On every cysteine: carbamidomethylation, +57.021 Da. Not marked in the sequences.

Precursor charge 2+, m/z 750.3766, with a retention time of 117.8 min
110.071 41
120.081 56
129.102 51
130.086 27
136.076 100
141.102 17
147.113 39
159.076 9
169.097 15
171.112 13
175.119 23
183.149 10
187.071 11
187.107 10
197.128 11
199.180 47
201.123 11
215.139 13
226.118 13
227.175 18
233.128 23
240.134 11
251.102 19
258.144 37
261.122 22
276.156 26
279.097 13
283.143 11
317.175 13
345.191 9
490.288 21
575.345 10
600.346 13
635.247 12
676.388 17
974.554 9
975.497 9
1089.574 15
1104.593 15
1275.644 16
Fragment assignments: 147.113 is y1 +K; 276.156 is y2 +E; 490.288 is y4 +TI; 261.122 is b2 +YP; 129.102 is y1-18; 130.086 is y1-17; 258.144 is y2-18; 1104.593 is y10-64; 233.128 is a2; 141.102 is internal-PA-28; 169.097 is internal-PA; 197.128 is internal-IT-18; 215.139 is internal-IT; 226.118 is internal-PAG; 635.247 is internal-PAGFM(ox)D; 120.081 is F immonium; 136.076 is Y immonium
Match: YPAGFM(ox)DVITIEK (90%)
Modifications: oxidation on M6; Elemental formula: C69H106N14O21S; Monoisotopic mass: 1498.7378 Da; Error: +0.6 ppm; Explained intensity: 58%; Bond coverage: 4 of 12; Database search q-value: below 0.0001; Stretches of unproven order: Y1-P2, A3-I9, T10-I11

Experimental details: The material is from Schistosoma mansoni. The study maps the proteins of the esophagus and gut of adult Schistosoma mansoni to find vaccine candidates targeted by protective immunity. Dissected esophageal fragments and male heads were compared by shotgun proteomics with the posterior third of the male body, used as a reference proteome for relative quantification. The sample: material: male head; time: adult, 45 days after mouse infection; sex: male. Peptides were generated by digestion with trypsin.